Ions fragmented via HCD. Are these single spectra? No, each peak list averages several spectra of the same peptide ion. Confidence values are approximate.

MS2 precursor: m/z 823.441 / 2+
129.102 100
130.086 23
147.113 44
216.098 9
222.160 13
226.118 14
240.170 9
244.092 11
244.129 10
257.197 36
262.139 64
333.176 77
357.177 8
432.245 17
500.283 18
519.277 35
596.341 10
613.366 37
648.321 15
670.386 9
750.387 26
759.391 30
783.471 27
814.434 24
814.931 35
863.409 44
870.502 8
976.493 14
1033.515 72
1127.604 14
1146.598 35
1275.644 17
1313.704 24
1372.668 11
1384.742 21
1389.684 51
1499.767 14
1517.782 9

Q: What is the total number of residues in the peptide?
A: Residue count: 15.

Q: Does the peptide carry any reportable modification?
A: None to report.

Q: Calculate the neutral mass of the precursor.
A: Taking the proton mass 1.00728 off the m/z and then multiplying by 2 gives 1644.867 Da.

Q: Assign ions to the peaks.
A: 147.113 -> y1, 262.139 -> y2, 333.176 -> y3, 432.245 -> y4, 519.277 -> y5, 648.321 -> y6, 863.409 -> y8, 976.493 -> y9, 1033.515 -> y10, 1146.598 -> y11, 1275.644 -> y12, 1389.684 -> y13, 1517.782 -> y14, 759.391 -> y14²⁺, 257.197 -> b2, 500.283 -> b4, 613.366 -> b5, 670.386 -> b6, 783.471 -> b7, 870.502 -> b8, 1127.604 -> b10, 1313.704 -> b12, 1384.742 -> b13, 1499.767 -> b14, 750.387 -> b14²⁺, 129.102 -> y1-H2O, 130.086 -> y1-NH3, 244.129 -> y2-H2O, 1372.668 -> y13-NH3, 240.170 -> b2-NH3, 596.341 -> b5-NH3, 814.434 -> precursor-H2O²⁺, 814.931 -> precursor-NH3²⁺, 216.098 -> int. SQ, 244.092 -> int. NE, 357.177 -> int. NEL

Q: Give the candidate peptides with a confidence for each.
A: KKNELGLSQESVADK, almost certain

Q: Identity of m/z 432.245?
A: The signal at m/z 432.245 corresponds to y4, namely the last 4 residues (VADK), charge 1+.

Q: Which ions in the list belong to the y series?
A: y1, y2, y3, y4, y5, y6, y8, y9, y10, y11, y12, y13 and y14.